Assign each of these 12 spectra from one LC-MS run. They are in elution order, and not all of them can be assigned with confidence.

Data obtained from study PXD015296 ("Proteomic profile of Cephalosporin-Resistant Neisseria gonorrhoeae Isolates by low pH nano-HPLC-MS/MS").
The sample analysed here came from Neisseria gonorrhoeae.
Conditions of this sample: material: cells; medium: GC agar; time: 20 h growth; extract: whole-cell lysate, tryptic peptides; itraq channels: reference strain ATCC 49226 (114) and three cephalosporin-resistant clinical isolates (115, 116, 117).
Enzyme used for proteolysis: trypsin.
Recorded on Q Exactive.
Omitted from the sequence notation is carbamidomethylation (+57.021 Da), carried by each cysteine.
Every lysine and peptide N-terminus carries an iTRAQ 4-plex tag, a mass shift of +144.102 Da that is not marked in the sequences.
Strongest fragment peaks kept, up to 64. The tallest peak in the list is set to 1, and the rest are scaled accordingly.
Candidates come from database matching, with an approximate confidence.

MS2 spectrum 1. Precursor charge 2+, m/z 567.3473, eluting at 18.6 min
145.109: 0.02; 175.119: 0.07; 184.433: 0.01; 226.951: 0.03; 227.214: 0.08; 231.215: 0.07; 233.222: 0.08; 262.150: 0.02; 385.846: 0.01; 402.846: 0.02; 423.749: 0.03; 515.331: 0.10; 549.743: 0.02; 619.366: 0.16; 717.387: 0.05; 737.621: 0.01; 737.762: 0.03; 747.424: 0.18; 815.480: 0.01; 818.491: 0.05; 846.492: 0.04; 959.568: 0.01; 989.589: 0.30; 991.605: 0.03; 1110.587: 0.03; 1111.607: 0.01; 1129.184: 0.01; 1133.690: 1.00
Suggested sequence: KSDQVIR
Est. probability: 99%
Chemical formula: C43[13C]6H88N14[15N]2O14
Mass error: -0.7 ppm
Explained intensity: 66%
Cleavages seen: 5 of 6
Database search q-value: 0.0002
Source protein: Large ribosomal subunit protein uL1 (rplA, Q5F5R2)
Order not fixed by the main ion series: S2-D3
Assignments: 175.119: y1, 515.331: y4, 717.387: y6, 619.366: b3, 747.424: b4, 846.492: b5, 423.749: b5++, 959.568: b6, 1133.690: parent, 145.109: cleaved tag

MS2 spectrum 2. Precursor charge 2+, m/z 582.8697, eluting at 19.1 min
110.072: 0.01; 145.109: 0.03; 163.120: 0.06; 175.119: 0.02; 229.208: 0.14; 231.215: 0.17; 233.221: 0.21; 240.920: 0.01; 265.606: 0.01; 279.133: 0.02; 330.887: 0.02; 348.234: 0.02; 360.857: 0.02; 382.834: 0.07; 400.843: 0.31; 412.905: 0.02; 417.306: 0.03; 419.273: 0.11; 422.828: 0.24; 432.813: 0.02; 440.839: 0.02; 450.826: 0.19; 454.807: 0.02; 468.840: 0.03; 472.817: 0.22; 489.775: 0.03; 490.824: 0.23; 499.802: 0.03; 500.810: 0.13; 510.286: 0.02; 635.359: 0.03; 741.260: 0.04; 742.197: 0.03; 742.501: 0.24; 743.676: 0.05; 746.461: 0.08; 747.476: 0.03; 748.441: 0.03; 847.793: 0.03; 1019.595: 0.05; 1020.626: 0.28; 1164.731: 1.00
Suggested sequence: KLTDAGK
Est. probability: 45%
Also possible: KITDAGK (confidence 45%)
Leucine and isoleucine cannot be told apart here.
Assignments, assuming the first: 348.234: y2, 419.273: y3, 635.359: y5, 748.441: y6, 417.306: b1, 746.461: b4, 1164.731: parent, 145.109: cleaved tag

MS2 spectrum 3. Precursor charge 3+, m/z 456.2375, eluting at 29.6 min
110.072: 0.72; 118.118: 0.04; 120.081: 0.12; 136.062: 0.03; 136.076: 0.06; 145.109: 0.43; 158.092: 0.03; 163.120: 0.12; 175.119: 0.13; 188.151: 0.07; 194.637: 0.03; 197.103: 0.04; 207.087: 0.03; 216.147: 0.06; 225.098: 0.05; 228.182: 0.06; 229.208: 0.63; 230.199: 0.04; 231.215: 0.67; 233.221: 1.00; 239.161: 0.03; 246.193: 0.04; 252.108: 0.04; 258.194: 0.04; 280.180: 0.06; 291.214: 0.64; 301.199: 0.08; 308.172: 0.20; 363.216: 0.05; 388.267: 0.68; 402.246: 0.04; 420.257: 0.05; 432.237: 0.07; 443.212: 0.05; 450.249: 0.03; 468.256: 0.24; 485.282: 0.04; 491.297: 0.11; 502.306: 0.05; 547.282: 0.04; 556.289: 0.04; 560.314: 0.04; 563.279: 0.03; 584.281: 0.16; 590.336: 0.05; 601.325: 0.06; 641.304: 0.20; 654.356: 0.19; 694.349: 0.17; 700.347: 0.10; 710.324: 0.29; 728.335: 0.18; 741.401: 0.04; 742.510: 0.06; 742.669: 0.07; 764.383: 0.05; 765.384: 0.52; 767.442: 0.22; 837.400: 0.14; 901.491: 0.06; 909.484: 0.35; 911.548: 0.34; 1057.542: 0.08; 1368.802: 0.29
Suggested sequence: YFEGSHNPK
Est. probability: 99%
Chemical formula: C57[13C]6H91N15[15N]2O17
Mass error: -1.0 ppm
Explained intensity: 37%
Cleavages seen: 7 of 8
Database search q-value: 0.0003
Source protein: TrbG (trbG, D5K9H8)
Order not fixed by the main ion series: F2-E3
Assignments: 291.214: y1, 388.267: y2, 194.637: y2++, 502.306: y3, 308.172: b1, 584.281: b3, 641.304: b4, 728.335: b5, 485.282: y3-NH3, 710.324: b5-H2O, 280.180: a1, 556.289: a3, 110.072: immonium H, 120.081: immonium F, 136.076: immonium Y, 145.109: cleaved tag

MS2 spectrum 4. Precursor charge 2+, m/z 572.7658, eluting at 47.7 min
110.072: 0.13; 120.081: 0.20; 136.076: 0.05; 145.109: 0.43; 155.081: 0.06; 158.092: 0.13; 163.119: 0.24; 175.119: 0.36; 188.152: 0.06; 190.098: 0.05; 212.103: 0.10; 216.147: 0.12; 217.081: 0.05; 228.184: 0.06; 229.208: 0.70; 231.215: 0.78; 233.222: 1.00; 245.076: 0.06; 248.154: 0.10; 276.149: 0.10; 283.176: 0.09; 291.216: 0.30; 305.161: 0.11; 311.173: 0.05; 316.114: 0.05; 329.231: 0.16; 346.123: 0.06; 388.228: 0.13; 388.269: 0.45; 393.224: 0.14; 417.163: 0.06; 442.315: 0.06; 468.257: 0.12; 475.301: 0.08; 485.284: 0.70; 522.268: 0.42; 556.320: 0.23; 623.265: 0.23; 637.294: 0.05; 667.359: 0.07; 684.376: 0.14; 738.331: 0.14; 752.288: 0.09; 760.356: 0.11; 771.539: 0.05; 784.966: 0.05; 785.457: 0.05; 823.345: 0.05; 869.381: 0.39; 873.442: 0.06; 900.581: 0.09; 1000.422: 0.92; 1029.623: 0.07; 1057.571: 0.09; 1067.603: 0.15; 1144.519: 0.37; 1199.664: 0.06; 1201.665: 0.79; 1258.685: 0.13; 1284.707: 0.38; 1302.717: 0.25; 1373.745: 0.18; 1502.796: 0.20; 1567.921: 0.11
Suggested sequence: MMTDEAFR
Est. probability: 99%
Chemical formula: C45[13C]3H77N12[15N]O15S2
Mass error: -0.4 ppm
Explained intensity: 23%
Cleavages seen: 6 of 7
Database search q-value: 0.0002
Order not fixed by the main ion series: M2-T3
Assignments: 175.119: y1, 393.224: y3, 522.268: y4, 637.294: y5, 869.381: y7, 276.149: b1, 623.265: b4, 823.345: b6, 158.092: y1-NH3, 305.161: y2-NH3, 248.154: a1, 1144.519: parent, 120.081: immonium F, 145.109: cleaved tag
Apparently also in the isolation window: ALIGKEEGDTAEVQAPGGVR, 4+, precursor 572.06. Ions: 329.231: b2, 388.228: y4, 442.315: b3, 485.284: y5, 556.320: y6, 684.376: y7, 900.581: b6, 1029.623: b7, 1201.665: b9, 1302.717: b10, 1373.745: b11, 1502.796: b12

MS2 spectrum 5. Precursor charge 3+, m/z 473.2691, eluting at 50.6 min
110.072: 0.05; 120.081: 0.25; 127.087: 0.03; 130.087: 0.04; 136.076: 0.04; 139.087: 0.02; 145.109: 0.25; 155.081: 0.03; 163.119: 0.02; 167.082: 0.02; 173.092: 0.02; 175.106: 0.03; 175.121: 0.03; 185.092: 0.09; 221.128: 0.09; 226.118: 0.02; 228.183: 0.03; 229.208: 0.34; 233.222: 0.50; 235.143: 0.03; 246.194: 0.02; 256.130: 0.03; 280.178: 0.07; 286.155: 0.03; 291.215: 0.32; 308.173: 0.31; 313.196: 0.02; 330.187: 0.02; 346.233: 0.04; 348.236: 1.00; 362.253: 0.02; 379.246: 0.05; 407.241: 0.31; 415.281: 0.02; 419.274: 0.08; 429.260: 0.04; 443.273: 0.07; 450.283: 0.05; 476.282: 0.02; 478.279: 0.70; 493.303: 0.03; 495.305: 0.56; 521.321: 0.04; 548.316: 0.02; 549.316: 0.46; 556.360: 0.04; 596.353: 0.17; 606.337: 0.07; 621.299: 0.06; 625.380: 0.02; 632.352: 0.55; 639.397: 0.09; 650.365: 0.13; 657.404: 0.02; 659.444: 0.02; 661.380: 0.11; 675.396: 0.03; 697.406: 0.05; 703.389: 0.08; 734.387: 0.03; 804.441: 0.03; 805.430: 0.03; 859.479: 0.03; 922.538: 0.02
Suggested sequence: YVAATATTFGK
Est. probability: 99%
Chemical formula: C60[13C]6H104N14[15N]2O18
Mass error: -0.1 ppm
Explained intensity: 69%
Cleavages seen: 10 of 10
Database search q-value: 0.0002
Order not fixed by the main ion series: none
Assignments: 291.215: y1, 348.236: y2, 495.305: y3, 596.353: y4, 697.406: y5, 308.173: b1, 407.241: b2, 478.279: b3, 549.316: b4, 650.365: b5, 632.352: b5-H2O, 703.389: b6-H2O, 804.441: b7-H2O, 280.178: a1, 379.246: a2, 450.283: a3, 521.321: a4, 155.081: internal AT-H2O, 173.092: internal AT, 120.081: immonium F, 136.076: immonium Y, 145.109: cleaved tag

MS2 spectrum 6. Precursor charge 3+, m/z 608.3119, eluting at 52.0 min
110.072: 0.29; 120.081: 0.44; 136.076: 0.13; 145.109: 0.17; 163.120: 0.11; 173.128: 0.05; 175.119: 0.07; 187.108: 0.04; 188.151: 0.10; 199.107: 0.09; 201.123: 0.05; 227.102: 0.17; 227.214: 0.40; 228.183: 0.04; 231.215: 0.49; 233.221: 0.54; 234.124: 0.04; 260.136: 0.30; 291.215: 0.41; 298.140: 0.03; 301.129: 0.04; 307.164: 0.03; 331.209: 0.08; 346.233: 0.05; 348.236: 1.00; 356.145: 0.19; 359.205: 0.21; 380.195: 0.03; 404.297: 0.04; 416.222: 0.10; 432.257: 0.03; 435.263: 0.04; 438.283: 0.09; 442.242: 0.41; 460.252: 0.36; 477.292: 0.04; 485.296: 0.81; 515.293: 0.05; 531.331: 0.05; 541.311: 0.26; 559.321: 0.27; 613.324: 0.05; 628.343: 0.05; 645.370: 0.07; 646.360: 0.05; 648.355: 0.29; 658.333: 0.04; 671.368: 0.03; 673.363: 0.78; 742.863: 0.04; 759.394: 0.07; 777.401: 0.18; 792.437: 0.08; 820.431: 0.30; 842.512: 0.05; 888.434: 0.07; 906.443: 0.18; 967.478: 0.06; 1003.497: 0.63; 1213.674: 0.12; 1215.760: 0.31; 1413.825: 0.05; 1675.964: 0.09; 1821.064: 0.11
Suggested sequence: DVTVNFPEEYHGK
Est. probability: 99%
Chemical formula: C77[13C]6H123N19[15N]2O25
Mass error: -0.1 ppm
Explained intensity: 71%
Cleavages seen: 12 of 12
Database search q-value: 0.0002
Source protein: Trigger factor (tig, Q5F915)
Order not fixed by the main ion series: none
Assignments: 291.215: y1, 348.236: y2, 485.296: y3, 648.355: y4, 777.401: y5, 906.443: y6, 1003.497: y7, 260.136: b1, 359.205: b2, 460.252: b3, 559.321: b4, 673.363: b5, 820.431: b6, 759.394: y5-H2O, 380.195: y5-H2O++, 888.434: y6-H2O, 442.242: b3-H2O, 541.311: b4-H2O, 331.209: a2, 432.257: a3, 645.370: a5, 792.437: a6, 173.128: internal VT-CO, 199.107: internal PE-CO, 201.123: internal VT, 227.102: internal PE, 301.129: internal YH, 356.145: internal PEE, 110.072: immonium H, 120.081: immonium F, 136.076: immonium Y, 145.109: cleaved tag

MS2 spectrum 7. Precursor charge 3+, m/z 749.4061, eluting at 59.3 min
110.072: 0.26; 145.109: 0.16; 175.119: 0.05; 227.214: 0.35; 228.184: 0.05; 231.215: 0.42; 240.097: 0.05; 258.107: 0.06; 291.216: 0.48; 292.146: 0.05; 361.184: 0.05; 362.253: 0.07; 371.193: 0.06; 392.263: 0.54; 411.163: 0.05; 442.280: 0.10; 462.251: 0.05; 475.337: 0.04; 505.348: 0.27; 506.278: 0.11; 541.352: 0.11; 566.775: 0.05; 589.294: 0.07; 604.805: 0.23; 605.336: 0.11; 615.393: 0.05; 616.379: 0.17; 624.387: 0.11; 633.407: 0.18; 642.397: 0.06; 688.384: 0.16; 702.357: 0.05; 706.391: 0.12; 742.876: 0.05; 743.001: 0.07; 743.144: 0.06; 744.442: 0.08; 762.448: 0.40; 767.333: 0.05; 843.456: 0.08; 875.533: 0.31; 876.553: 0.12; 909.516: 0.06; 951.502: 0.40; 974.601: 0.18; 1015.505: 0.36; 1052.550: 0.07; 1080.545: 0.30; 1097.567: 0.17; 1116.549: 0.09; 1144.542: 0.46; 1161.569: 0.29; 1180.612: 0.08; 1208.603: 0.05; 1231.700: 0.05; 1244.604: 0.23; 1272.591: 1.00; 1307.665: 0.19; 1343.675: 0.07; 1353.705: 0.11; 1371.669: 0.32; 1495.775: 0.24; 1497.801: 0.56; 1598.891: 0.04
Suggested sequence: M(+15.99)TIVTHGDEQVIEQITK
Est. probability: 99%
Chemical formula: C91[13C]6H164N24[15N]2O32S
Mass error: +4.3 ppm
Explained intensity: 67%
Cleavages seen: 13 of 16
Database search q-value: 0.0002
Order not fixed by the main ion series: T2-I3, V4-T5, G7-D8
Assignments: 291.216: y1, 392.263: y2, 505.348: y3, 633.407: y4, 762.448: y5, 875.533: y6, 974.601: y7, 1231.700: y9, 292.146: b1, 506.278: b3, 706.391: b5, 843.456: b6, 1015.505: b8, 1144.542: b9, 1272.591: b10, 1371.669: b11, 742.876: b12++, 615.393: y4-H2O, 616.379: y4-NH3, 744.442: y5-H2O, 442.280: b3-CH4SO, 642.397: b5-CH4SO, 688.384: b5-H2O, 951.502: b8-CH4SO, 1080.545: b9-CH4SO, 1208.603: b10-CH4SO, 1307.665: b11-CH4SO, 1116.549: a9, 1244.604: a10, 1343.675: a11, 240.097: internal EQ-H2O, 258.107: internal EQ, 371.193: internal IEQ, 411.163: internal THGD, 110.072: immonium H, 145.109: cleaved tag

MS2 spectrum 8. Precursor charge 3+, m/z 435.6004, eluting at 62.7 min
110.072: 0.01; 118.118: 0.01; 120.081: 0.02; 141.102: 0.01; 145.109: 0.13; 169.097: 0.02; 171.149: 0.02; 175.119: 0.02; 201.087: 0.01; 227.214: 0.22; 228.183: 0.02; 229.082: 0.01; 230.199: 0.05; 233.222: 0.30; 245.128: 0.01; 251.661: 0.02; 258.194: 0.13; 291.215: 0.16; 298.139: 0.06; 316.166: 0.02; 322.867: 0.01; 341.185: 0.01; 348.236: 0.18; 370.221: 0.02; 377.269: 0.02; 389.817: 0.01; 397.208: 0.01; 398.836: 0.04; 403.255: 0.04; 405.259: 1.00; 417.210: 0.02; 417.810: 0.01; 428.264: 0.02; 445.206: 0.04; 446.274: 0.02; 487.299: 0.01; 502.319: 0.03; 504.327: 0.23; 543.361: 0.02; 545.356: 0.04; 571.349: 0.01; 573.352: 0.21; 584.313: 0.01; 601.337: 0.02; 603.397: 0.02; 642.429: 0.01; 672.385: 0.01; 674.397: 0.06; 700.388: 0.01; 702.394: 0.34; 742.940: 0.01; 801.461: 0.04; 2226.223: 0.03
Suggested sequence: LFPAEVVGGK
Est. probability: 99%
Chemical formula: C56[13C]6H101N13[15N]2O15
Mass error: +3.8 ppm
Explained intensity: 74%
Cleavages seen: 8 of 9
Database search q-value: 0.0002
Order not fixed by the main ion series: V7-G8
Assignments: 291.215: y1, 348.236: y2, 504.327: y4, 603.397: y5, 258.194: b1, 405.259: b2, 502.319: b3, 573.352: b4, 702.394: b5, 801.461: b6, 487.299: y4-NH3, 230.199: a1, 377.269: a2, 545.356: a4, 674.397: a5, 141.102: internal PA-CO, 169.097: internal PA, 201.087: internal AE, 245.128: internal FP, 298.139: internal PAE, 316.166: internal FPA, 397.208: internal PAEV, 445.206: internal FPAE, 120.081: immonium F, 145.109: cleaved tag

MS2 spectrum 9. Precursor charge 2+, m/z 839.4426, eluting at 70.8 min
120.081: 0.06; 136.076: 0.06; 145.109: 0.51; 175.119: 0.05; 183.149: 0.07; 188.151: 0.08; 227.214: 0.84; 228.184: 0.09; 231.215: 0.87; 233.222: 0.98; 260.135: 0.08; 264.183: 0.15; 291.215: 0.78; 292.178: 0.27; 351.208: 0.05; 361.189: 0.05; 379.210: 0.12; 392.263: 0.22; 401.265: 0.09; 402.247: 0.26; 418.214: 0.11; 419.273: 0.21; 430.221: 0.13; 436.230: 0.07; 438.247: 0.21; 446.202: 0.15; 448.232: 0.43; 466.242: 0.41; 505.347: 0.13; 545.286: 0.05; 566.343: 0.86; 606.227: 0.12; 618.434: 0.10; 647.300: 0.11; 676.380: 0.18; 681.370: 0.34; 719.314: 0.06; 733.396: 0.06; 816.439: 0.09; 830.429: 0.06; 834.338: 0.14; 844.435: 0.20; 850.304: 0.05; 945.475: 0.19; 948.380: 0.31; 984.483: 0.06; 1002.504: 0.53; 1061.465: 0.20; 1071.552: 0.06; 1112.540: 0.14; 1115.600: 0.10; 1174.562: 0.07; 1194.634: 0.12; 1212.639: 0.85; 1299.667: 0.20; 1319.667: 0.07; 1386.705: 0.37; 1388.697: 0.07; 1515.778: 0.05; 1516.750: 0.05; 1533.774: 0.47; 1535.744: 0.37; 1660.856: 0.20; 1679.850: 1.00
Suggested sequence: FSSPLGTYDFQK
Est. probability: 99%
Chemical formula: C73[13C]6H116N16[15N]2O22
Mass error: +3.2 ppm
Explained intensity: 52%
Cleavages seen: 10 of 11
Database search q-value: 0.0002
Source protein: Histidinol dehydrogenase (hisD, Q5F7D8)
Order not fixed by the main ion series: P4-L5
Assignments: 291.215: y1, 419.273: y2, 566.343: y3, 681.370: y4, 844.435: y5, 945.475: y6, 1002.504: y7, 1212.639: y9, 1299.667: y10, 1386.705: y11, 292.178: b1, 379.210: b2, 466.242: b3, 676.380: b5, 733.396: b6, 1112.540: b9, 401.265: y2-H2O, 402.247: y2-NH3, 984.483: y7-H2O, 1194.634: y9-H2O, 448.232: b3-H2O, 545.286: b4-H2O, 816.439: b7-H2O, 264.183: a1, 438.247: a3, 830.429: parent-H2O++, 647.300: internal PLGTYD, 120.081: immonium F, 136.076: immonium Y, 145.109: cleaved tag

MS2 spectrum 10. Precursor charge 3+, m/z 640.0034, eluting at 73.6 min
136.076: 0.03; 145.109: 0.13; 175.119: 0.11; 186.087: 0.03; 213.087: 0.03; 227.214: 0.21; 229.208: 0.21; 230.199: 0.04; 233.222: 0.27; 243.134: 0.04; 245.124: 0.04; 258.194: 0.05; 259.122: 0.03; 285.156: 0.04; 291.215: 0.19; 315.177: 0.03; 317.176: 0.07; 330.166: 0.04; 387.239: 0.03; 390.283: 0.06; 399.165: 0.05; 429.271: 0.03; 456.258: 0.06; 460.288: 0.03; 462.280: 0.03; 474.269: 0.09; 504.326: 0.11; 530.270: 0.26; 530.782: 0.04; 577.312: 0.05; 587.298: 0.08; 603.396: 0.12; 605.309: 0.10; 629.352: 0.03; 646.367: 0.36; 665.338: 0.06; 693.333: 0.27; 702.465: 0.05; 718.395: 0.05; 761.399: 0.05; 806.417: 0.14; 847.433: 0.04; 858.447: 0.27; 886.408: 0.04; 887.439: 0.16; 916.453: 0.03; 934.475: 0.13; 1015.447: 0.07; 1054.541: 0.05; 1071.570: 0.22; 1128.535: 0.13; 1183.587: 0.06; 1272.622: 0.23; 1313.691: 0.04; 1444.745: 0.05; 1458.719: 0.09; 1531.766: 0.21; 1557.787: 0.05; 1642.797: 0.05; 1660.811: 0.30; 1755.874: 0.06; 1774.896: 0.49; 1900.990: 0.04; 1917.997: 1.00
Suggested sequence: LESMIEGRPDWVVSR
Est. probability: 99%
Chemical formula: C81[13C]3H136N23[15N]O25S
Mass error: -0.9 ppm
Explained intensity: 50%
Cleavages seen: 12 of 14
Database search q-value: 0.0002
Source protein: Isoleucine--tRNA ligase (ileS, Q5FAF5)
Order not fixed by the main ion series: G7-R8, V13-S14
Assignments: 175.119: y1, 460.288: y4, 646.367: y5, 761.399: y6, 858.447: y7, 1071.570: y9, 1313.691: y11, 1444.745: y12, 1531.766: y13, 1660.811: y14, 258.194: b1, 387.239: b2, 474.269: b3, 605.309: b4, 718.395: b5, 847.433: b6, 530.782: b8++, 1458.719: b11, 1557.787: b12, 245.124: y2-NH3, 315.177: y5-NH3++, 1054.541: y9-NH3, 1183.587: y10-NH3, 1642.797: y14-H2O, 456.258: b3-H2O, 587.298: b4-H2O, 230.199: a1, 577.312: a4, 1917.997: parent, 399.165: internal PDW, 145.109: cleaved tag
Apparently also in the isolation window: NVGDYLQVGQVVNVK, 3+, precursor 640.70. Ions: 291.215: y1, 390.283: y2, 504.326: y3, 530.270: b4, 603.396: y4, 693.333: b5, 702.465: y5, 806.417: b6, 934.475: b7

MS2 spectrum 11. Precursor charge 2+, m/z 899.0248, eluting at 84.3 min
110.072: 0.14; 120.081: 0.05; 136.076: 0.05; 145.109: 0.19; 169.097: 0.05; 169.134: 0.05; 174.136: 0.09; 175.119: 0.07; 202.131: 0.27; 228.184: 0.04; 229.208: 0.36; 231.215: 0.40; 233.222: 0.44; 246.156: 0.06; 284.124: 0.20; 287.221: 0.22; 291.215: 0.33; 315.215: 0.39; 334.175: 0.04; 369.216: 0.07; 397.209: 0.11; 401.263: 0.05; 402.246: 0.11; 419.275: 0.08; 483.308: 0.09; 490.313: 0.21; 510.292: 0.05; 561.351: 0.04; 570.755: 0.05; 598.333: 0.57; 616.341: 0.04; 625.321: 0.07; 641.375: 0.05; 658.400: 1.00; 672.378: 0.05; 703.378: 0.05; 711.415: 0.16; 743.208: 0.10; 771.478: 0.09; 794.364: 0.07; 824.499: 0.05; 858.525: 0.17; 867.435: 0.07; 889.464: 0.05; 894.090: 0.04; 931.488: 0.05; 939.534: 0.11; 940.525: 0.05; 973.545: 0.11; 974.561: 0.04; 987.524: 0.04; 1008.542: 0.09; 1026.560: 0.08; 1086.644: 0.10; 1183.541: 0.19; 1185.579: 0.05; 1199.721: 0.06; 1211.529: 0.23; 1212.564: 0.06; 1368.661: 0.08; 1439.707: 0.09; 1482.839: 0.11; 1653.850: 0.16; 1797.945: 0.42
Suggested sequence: GLPADILDSLPAAQK
Est. probability: 99%
Chemical formula: C75[13C]6H137N19[15N]2O24
Mass error: +3.5 ppm
Explained intensity: 59%
Cleavages seen: 13 of 14
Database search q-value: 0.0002
Source protein: tRNA (cytidine(34)-2'-O)-methyltransferase (trmL, A0A379B1A5)
Order not fixed by the main ion series: P3-A4
Assignments: 291.215: y1, 419.275: y2, 490.313: y3, 561.351: y4, 658.400: y5, 771.478: y6, 858.525: y7, 973.545: y8, 1086.644: y9, 1199.721: y10, 1482.839: y13, 202.131: b1, 315.215: b2, 483.308: b4, 598.333: b5, 711.415: b6, 824.499: b7, 939.534: b8, 1026.560: b9, 401.263: y2-H2O, 402.246: y2-NH3, 641.375: y5-NH3, 1008.542: b9-H2O, 174.136: a1, 287.221: a2, 169.097: internal PA, 284.124: internal PAD, 369.216: internal SLPA, 397.209: internal LPAD, 510.292: internal PADIL, 625.321: internal PADILD, 145.109: cleaved tag

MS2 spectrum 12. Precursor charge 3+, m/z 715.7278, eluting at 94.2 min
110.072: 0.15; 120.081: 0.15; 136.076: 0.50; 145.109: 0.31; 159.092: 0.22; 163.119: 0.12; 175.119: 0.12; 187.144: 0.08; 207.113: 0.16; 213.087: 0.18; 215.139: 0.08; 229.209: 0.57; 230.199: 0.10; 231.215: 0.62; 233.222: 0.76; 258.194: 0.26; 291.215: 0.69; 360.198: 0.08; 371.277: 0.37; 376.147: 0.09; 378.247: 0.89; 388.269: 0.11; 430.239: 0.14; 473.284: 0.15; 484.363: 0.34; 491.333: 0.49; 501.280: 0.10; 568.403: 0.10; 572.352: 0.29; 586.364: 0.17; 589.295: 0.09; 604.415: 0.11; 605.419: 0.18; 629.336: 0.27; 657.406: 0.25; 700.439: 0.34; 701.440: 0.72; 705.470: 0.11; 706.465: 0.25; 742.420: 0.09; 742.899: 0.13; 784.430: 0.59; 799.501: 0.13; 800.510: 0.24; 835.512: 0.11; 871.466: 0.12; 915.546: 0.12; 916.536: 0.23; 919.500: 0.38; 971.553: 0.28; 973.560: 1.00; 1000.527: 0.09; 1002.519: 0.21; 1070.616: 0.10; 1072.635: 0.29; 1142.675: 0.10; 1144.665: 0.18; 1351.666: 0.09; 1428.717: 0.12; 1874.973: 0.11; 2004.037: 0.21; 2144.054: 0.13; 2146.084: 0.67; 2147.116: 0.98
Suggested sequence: NTILAFDIETVPDVQGIR
Est. probability: 90%
Chemical formula: C93[13C]3H157N24[15N]O30
Mass error: +0.8 ppm
Explained intensity: 14%
Cleavages seen: 8 of 17
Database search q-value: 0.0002
Order not fixed by the main ion series: N1-T2, F6-D7, I8-V11, P12-D13, V14-I17
Assignments: 175.119: y1, 572.352: y5, 784.430: y7, 360.198: b2, 473.284: b3, 586.364: b4, 657.406: b5, 919.500: b7, 120.081: immonium F, 145.109: cleaved tag